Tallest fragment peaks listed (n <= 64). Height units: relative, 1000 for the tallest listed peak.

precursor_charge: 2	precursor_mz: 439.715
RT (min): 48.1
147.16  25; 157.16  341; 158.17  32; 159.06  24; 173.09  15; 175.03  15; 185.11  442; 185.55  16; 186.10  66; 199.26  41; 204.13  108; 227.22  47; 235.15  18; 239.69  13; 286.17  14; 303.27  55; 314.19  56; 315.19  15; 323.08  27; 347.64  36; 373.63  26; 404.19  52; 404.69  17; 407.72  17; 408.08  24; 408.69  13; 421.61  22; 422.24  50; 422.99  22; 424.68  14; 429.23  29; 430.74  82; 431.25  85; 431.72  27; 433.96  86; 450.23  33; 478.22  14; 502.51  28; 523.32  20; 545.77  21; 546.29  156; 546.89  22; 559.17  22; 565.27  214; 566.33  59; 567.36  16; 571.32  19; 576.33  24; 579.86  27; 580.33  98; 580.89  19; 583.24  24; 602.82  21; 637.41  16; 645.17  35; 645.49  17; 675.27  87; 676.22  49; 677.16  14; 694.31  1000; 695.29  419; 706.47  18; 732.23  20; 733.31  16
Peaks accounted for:
147.16	y1
157.16	a2
185.11	b2
204.13	y2
303.27	y3
314.19	b3
347.64	y6 2+
404.19	y7 2+
429.23	b4
430.74	precursor-H2O 2+
450.23	y4
565.27	y5
566.33	y5 isotope
576.33	b5
675.27	b6
694.31	y6
695.29	y6 isotope
732.23	b7
Putative peptide: ALEDM[Oxidation]VGK (0.99)
Modifications: oxidation on M5
Formula: C36H63N9O14S
Calculated mass: 877.4215 Da
Share of listed intensity explained: 69%
Protein: Uncharacterized protein (AB1Y20_023029, A0AB34JCP4)
Residues: 37-44
Species: Prymnesium parvum
Measured neutral mass: 877.415 Da
Cleavage: one end was not made by the enzyme

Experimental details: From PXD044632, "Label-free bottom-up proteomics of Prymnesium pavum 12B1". Origin (species): Prymnesium parvum. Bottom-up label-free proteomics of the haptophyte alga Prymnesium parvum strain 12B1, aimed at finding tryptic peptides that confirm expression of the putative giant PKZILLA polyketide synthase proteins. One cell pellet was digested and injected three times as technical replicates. Recorded for this sample: strain: 12B1; material: lyophilized cell pellet; extract: tryptic peptides (urea/SDS lysate). Enzyme used for proteolysis: trypsin. The instrument was Orbitrap Fusion, and the fragmentation method was CID. Fragment tolerance: 0.5 m/z.